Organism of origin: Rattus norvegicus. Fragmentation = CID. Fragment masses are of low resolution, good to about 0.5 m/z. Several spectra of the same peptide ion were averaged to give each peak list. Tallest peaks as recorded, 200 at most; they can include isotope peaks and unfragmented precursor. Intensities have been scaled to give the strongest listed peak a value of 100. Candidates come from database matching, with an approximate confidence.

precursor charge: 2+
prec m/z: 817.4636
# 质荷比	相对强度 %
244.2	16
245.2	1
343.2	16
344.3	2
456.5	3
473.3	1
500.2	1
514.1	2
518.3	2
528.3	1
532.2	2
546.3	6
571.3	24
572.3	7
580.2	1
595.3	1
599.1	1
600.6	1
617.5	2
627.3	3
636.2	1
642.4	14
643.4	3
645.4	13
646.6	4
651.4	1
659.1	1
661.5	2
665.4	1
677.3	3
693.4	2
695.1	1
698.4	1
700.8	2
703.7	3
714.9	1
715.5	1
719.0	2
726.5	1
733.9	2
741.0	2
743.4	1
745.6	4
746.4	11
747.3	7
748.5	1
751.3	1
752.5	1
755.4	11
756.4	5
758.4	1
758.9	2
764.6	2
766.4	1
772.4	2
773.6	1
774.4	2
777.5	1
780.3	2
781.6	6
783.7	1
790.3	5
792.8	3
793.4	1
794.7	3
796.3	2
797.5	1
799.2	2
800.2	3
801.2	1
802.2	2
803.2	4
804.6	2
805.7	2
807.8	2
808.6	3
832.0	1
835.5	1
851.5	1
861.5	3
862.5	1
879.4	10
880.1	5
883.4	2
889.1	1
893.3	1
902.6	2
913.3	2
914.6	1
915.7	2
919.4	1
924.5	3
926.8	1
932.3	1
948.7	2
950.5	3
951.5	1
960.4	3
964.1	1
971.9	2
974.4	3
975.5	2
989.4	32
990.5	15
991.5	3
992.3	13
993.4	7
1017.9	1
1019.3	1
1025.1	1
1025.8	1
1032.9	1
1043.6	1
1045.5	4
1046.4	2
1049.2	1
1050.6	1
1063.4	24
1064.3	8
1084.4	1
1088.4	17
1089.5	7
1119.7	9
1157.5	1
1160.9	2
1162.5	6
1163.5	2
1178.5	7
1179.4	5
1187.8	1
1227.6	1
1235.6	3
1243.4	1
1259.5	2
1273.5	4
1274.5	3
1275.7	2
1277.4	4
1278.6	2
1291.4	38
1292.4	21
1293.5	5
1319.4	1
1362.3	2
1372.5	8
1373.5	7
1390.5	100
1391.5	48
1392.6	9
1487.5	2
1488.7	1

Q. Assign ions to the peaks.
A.
* 244.2 = y2
* 343.2 = y3
* 571.3 = y5
* 642.4 = y6
* 755.4 = y7
* 989.4 = y9
* 1088.4 = y10
* 1235.6 = y11
* 546.3 = b5
* 645.4 = b6
* 879.4 = b8
* 992.3 = b9
* 1063.4 = b10
* 1178.5 = b11
* 1291.4 = b12
* 1390.5 = b13
* 627.3 = b6-H2O
* 790.3 = b7-H2O
* 974.4 = b9-H2O
* 1045.5 = b10-H2O
* 1273.5 = b12-H2O
* 1372.5 = b13-H2O
* 572.3 = y5 M+1
* 643.4 = y6 M+1
* 646.6 = b6 M+1
* 756.4 = y7 M+1
* 975.5 = b9-H2O M+1
* 990.5 = y9 M+1
* 993.4 = b9 M+1
* 1046.4 = b10-H2O M+1
* 1064.3 = b10 M+1
* 1089.5 = y10 M+1
* 1179.4 = b11 M+1
* 1274.5 = b12-H2O M+1
* 1292.4 = b12 M+1
* 1373.5 = b13-H2O M+1
* 1391.5 = b13 M+1

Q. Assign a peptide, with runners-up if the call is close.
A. LDLGFVYALADLVPK
Confidence: firm, 99%
Not ruled out: none close

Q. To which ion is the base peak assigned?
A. The ion b13 gives the peak at m/z 1390.5; it corresponds to the first 13 residues (LDLGFVYALADLV), charge 1+.